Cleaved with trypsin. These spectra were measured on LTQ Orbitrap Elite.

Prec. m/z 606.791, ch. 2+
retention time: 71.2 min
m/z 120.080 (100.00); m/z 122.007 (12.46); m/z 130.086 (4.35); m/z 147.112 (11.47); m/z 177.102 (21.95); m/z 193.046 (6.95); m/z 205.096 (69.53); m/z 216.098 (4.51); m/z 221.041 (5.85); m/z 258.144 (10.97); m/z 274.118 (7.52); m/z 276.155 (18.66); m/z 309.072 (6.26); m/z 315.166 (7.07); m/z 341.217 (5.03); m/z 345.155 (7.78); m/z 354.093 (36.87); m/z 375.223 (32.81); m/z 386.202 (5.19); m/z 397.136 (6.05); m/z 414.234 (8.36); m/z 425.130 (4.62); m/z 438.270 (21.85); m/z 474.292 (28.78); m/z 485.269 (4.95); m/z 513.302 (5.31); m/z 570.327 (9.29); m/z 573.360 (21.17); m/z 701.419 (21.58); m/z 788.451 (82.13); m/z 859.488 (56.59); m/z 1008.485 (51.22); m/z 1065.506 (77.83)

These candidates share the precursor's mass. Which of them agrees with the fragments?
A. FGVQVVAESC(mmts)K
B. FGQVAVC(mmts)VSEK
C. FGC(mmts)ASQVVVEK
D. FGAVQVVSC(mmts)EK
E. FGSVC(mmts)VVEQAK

Option C, FGC(mmts)ASQVVVEK. Count of matched b and y ions: 4 for A, 5 for B, 13 for C, 5 for D and 4 for E.

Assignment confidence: 0.99
Fragment assignments:
ion	m/z
F immonium	120.080
y_1-NH3	130.086
y_1	147.112
a_2	177.102
C(mmts)A-CO internal	193.046
b_2	205.096
SQ internal	216.098
C(mmts)A internal	221.041
y_2-H2O	258.144
y_2	276.155
SQV internal	315.166
b_3	354.093
y_3	375.223
ASQV internal	386.202
a_4	397.136
SQVV internal	414.234
b_4	425.130
y_4	474.292
y_5	573.360
y_6	701.419
y_7	788.451
y_8	859.488
y_9	1008.485
y_10	1065.506